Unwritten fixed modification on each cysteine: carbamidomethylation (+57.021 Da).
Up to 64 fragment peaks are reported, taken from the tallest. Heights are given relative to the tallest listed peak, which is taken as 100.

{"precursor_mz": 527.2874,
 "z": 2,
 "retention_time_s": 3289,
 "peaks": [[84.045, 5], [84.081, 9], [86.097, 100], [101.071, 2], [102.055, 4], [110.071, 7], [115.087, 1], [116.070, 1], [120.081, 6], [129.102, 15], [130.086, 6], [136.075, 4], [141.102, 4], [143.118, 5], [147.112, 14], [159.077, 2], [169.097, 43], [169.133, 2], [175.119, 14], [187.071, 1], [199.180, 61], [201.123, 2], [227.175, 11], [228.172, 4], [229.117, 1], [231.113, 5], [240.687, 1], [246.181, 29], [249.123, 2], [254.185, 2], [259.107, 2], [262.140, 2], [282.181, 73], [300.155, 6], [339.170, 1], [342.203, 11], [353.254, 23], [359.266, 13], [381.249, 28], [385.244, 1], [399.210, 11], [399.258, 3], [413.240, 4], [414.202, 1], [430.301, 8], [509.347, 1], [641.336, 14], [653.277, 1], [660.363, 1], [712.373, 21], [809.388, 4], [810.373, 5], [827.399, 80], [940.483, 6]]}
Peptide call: LIDALESHR, probability 0.99
Chemical formula: C45H76N14O15
Theoretical neutral mass: 1052.5615 Da
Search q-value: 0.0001
Observed mass: 1052.560 Da
Marked peaks: immonium E-H2O 84.045, immonium L/I 86.097, immonium E 102.055, immonium H 110.071, int. DA-CO 159.077, y1 175.119, int. DA 187.071, a2 199.180, int. ID-CO 201.123, b2 227.175, int. ID 229.117, int. IDA 300.155, b3 342.203, a4 385.244, y3 399.210, b4 413.240, y7++ 414.202, y5 641.336, y6 712.373, y7-H2O 809.388, y7-NH3 810.373, y7 827.399, y8 940.483

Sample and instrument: Digestion: trypsin. Instrument | Q Exactive Plus.